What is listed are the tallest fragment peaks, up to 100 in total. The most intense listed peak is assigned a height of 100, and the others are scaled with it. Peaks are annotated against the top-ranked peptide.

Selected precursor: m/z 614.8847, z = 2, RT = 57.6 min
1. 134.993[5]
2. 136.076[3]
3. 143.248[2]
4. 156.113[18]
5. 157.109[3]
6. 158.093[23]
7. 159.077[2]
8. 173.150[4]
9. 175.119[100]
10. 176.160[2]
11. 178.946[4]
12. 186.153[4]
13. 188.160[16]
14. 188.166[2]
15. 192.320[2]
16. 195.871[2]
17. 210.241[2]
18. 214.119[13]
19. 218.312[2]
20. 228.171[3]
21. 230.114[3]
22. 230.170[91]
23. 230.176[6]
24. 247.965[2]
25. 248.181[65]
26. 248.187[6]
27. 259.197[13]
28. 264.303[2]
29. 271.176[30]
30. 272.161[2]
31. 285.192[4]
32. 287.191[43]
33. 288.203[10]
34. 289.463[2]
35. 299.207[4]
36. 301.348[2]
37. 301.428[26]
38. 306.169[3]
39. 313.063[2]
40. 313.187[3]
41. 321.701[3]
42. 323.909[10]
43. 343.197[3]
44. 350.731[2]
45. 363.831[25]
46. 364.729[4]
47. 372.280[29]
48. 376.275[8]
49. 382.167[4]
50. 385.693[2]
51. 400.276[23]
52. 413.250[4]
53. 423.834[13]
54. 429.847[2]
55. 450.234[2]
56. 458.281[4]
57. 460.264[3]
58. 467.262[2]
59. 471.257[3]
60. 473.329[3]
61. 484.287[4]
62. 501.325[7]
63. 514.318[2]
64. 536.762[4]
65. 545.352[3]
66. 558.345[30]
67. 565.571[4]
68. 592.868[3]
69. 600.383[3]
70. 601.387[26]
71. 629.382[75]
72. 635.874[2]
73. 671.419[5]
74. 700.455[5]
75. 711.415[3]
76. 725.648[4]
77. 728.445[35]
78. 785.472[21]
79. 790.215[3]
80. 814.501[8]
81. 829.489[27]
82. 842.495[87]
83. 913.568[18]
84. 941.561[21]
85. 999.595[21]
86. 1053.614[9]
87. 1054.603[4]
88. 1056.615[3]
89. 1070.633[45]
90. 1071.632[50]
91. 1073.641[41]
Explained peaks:
mz,ion
175.119,y1+
288.203,y2+
600.383,y6+
671.419,y7+
829.489,y9+
287.191,b1+
400.276,b2+
501.325,b3+
558.345,b4+
629.382,b5+
728.445,b6+
785.472,b7+
842.495,b8+
941.561,b9+
157.109,y1-H2O+
158.093,y1-NH3+
271.176,y2-NH3+
484.287,y5-NH3+
711.415,y8-NH3+
259.197,a1+
372.280,a2+
473.329,a3+
601.387,a5+
700.455,a6+
814.501,a8+
913.568,a9+
159.077,internal-TG
214.119,internal-VGG
230.114,internal-TGA
272.161,internal-LTG
313.187,internal-VGGV
343.197,internal-LTGA
230.170,intact tag
Possible sequences:
  [+229.1629]-GLTGAVGGVIR | 99%
Modified residues: a TMT 6/10/11-plex tag on the N-terminus
Theoretical neutral mass: 1227.7502 Da
Precursor error: +3.8 ppm
Share of listed intensity explained: 61%
Bond coverage: 10 of 10
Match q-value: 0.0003
Protein match: Autophagy-related protein 2 homolog A (Atg2a, Q6P4T0)
Protein's organism: Mus musculus
Measured neutral mass: 1227.755 Da
Stretches of unproven order: none

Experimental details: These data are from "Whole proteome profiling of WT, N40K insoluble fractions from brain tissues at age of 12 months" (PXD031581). The biological material was derived from Mus musculus. The sample: run type: fraction series; material: hippocampus; time: 12 months of age; extract: RIPA-insoluble fraction (8 M urea, 2% SDS); tmt mix: wild type and N40K transgenic; fraction: 15. Digestion of the proteins employed trypsin. The peptide ions were fragmented by HCD; the mass spectrometer was Q Exactive HF.